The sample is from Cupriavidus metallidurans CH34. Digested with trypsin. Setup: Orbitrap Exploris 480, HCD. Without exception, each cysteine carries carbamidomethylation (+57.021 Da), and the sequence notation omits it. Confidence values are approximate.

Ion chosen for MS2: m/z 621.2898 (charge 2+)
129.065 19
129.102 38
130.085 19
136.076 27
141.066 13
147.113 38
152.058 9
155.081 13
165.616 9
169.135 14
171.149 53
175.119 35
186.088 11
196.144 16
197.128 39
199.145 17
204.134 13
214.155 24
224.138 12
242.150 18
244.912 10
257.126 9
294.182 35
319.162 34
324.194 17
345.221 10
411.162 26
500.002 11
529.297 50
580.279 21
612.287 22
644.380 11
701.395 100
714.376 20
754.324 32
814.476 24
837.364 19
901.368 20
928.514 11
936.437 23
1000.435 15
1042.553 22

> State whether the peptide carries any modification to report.
Yep: oxidation on M4.

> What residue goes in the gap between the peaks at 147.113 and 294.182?
For a gap of 147.069, the match is phenylalanine (F), with residue mass 147.068.

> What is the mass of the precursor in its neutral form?
Mass (neutral) 1240.565 Da, computed as (m/z − 1.00728) × 2.

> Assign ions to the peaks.
y1-H2O 129.102, y1 147.113, y2 294.182, y6 754.324, a2 214.155, y8-CH4SO 936.437, prec-H2O++ 612.287, y7 901.368, y1-NH3 130.085, y7-CH4SO 837.364, b2 242.150, b3-NH3 324.194, y8 1000.435, b2-H2O 224.138

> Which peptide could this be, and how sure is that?
QLVM(+15.99)DSEEFK, very strong
Likely co-fragmented peptide: VVNTLGQPIDGK (2+), giving b2 199.145, y2 204.134, y3 319.162, y5 529.297, y7 714.376, y9 928.514, y10 1042.553